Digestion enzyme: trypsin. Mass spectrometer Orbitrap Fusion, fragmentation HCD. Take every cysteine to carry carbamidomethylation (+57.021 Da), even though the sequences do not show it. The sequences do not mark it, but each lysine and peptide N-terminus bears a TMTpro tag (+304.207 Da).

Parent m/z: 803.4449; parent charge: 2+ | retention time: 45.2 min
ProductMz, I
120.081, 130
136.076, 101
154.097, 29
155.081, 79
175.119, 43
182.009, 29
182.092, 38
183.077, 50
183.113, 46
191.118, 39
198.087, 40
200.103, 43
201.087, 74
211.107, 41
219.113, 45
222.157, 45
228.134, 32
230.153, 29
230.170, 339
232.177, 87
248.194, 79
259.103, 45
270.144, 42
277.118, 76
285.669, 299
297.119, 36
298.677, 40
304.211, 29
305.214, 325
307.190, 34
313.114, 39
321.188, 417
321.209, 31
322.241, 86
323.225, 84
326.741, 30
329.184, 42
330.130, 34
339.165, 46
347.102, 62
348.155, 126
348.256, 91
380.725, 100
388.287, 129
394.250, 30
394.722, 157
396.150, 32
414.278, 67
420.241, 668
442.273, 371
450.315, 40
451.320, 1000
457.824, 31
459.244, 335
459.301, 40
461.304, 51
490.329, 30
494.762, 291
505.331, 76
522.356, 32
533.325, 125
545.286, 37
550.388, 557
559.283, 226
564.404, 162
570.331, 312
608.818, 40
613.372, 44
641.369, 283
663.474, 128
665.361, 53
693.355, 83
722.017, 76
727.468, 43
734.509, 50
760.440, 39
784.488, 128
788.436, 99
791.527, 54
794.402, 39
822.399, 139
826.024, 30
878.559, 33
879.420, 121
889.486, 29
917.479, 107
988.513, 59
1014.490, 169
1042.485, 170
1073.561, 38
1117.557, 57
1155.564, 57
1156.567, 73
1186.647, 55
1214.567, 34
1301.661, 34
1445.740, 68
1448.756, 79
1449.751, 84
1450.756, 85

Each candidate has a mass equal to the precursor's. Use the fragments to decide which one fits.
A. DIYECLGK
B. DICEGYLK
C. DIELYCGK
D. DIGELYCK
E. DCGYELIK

Best fit: B
The matched b and y ions number 6 for A, 13 for B, 6 for C, 6 for D and 6 for E.

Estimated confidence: 99%
Identified fragments:
451.320 → y(1)
420.241 → b(1)
305.214 → cleaved tag
1042.485 → b(6)
1014.490 → a(6)
564.404 → y(2)
822.399 → b(4)
784.488 → y(4)
533.325 → b(2)
879.420 → b(5)
136.076 → imm(Y)
693.355 → b(3)
505.331 → a(2)
1156.567 → b(7) iso1
347.102 → int. CEG
1155.564 → b(7)
1186.647 → y(7)
665.361 → a(3)
727.468 → y(3)
794.402 → a(4)
1073.561 → y(6)